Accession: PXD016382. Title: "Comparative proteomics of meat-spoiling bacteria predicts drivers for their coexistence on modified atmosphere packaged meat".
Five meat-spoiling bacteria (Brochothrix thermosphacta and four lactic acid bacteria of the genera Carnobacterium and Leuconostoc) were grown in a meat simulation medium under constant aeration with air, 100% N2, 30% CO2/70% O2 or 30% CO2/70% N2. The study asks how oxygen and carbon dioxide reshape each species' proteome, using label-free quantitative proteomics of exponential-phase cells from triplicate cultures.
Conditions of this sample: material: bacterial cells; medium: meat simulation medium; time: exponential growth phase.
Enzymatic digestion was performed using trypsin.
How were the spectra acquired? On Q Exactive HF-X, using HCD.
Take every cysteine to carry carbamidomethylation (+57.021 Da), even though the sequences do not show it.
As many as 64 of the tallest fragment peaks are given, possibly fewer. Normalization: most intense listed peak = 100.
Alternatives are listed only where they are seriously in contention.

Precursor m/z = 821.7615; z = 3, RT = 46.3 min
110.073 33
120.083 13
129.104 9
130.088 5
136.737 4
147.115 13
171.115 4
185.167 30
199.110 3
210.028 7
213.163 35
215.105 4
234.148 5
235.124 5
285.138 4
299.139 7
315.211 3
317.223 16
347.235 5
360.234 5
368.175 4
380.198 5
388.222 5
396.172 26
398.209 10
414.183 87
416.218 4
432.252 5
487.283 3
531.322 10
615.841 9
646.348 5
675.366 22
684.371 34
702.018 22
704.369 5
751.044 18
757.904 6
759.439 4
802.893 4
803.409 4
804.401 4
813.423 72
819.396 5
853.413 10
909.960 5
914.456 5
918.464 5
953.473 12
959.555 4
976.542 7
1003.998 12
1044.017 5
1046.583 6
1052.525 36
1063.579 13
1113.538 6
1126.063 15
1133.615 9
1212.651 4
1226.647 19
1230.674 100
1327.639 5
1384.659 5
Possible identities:
* VIFPTSITSDNQNKVDSNQLDK: 0.99
Modified residues: none
Precursor error: +13.7 ppm
Bonds covered: 11 of 21
Protein match: DUF2207 domain-containing protein (CKN69_09655, A0A7Z8CX30)
Position in protein: 217-238
Protein's organism: Carnobacterium divergens
Neutral mass: 2462.263 Da
Fragment annotation:
m/z 147.115: y1
m/z 704.369: y6
m/z 819.396: y7
m/z 918.464: y8
m/z 802.893: y14^2
m/z 853.413: y15^2
m/z 909.960: y16^2
m/z 953.473: y17^2
m/z 1003.998: y18^2
m/z 1052.525: y19^2
m/z 702.018: y19^3
m/z 1126.063: y20^2
m/z 751.044: y20^3
m/z 213.163: b2
m/z 360.234: b3
m/z 129.104: y1-18
m/z 130.088: y1-17
m/z 1044.017: y19-17^2
m/z 185.167: a2
m/z 120.083: Imm-F
Probable second peptide in the scan: EFHPSSTVIDVDGIK (2+, m/z 822.43): y3 317.223, b3 414.183, y4 432.252, y5 531.322, y6 646.348, y7 759.439, y9 959.555, y10 1046.583, b10 1113.538, y11 1133.615, y12 1230.674, b12 1327.639, b13 1384.659